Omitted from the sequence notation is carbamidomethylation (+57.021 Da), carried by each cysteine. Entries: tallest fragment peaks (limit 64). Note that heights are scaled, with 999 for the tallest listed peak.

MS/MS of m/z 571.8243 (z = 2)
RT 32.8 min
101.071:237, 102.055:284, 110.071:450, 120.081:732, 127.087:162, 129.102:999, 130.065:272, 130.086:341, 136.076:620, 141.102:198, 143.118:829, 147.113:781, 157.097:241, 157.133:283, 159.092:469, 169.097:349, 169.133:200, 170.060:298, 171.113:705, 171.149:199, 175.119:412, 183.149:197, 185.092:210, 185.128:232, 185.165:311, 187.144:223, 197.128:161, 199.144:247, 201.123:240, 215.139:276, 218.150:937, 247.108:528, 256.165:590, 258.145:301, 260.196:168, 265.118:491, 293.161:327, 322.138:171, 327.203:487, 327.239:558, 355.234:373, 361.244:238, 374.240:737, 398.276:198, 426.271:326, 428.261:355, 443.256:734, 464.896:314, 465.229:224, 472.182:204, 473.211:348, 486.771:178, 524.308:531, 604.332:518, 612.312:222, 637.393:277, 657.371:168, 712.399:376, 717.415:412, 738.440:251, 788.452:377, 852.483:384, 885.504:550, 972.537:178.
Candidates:
- GLSPAISIEQK | very strong
Precursor error: -0.2 ppm
Cleavages seen: 6 of 10
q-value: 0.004
Precursor neutral mass: 1141.634 Da
Termini: one end was not made by the enzyme
Ion assignments:
  101.071 immonium Q
  102.055 immonium E
  129.102 y1-H2O
  130.086 y1-NH3
  143.118 a2
  147.113 y1
  171.113 b2
  258.145 b3
  443.256 y8++
  486.771 y9++
  604.332 y5
  717.415 y6
  788.452 y7
  885.504 y8
  972.537 y9

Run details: Cleaved with trypsin. Instrument = Orbitrap Exploris 480; fragmentation = HCD.